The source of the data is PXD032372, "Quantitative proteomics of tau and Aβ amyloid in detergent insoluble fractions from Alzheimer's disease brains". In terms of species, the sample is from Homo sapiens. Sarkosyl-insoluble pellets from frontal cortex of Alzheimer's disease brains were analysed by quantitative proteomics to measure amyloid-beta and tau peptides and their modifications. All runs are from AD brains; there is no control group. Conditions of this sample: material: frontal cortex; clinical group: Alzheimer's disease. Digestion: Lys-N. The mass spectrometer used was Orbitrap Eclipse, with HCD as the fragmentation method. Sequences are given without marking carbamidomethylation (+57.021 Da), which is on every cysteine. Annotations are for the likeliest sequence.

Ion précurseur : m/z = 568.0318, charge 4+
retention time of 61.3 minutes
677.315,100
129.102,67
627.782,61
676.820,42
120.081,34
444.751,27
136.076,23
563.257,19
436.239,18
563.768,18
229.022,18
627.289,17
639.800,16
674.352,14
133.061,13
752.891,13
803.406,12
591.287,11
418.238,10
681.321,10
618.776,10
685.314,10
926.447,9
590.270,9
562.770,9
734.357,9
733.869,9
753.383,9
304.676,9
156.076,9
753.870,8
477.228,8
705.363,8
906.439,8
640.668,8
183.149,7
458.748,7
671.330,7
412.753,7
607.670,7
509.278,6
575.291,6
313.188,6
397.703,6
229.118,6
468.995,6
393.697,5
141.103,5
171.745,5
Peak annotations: 397.703 y7²⁺, 563.257 y10²⁺, 627.782 y11²⁺, 677.315 y12²⁺, 733.869 y13²⁺, 681.321 y18³⁺, 803.406 b7, 458.748 b8²⁺, 618.776 y11-H2O²⁺, 393.697 b7-NH3²⁺, 563.768 parent-NH3⁴⁺, 120.081 Imm-F
Assignment: KVKEGM[Oxidation]NIVEAMERFGSRN[Deamidated]G
Confidence: favoured